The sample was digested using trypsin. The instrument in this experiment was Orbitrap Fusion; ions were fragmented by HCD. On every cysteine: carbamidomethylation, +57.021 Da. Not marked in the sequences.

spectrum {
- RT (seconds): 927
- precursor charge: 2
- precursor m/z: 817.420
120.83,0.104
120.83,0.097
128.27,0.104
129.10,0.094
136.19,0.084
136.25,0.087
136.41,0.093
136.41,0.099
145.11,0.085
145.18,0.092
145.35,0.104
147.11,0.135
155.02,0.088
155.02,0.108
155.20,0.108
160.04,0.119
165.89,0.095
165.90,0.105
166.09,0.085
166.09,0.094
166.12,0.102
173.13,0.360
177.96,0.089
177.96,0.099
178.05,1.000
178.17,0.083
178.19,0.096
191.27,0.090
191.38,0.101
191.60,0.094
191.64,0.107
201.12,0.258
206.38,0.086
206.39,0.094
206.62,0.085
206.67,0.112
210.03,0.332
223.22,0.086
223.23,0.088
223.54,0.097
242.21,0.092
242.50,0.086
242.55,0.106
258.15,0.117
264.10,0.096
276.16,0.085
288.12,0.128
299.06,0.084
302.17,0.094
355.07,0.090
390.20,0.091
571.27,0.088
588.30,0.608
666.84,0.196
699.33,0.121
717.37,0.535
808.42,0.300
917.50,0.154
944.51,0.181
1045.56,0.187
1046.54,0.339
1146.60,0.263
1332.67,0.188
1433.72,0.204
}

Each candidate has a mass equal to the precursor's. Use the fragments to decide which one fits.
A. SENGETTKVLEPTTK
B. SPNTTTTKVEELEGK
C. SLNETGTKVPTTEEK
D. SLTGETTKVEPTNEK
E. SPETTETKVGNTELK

D, sequence SLTGETTKVEPTNEK.

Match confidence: high, 99%
Annotated peaks: 588.30 (y5+), 717.37 (y13++), 173.13 (a2+), 1046.54 (b10+), 808.42 (precursor-H2O++), 1146.60 (y10+), 201.12 (b2+), 1433.72 (y13+), 666.84 (y12++), 1332.67 (y12+), 1045.56 (y9+), 944.51 (y8+), 917.50 (b9+), 147.11 (y1+), 288.12 (int. TGE), 699.33 (y6-H2O+), 258.15 (y2-H2O+), 129.10 (y1-H2O+), 302.17 (b3+), 390.20 (y3+), 571.27 (b6-H2O+), 276.16 (y2+)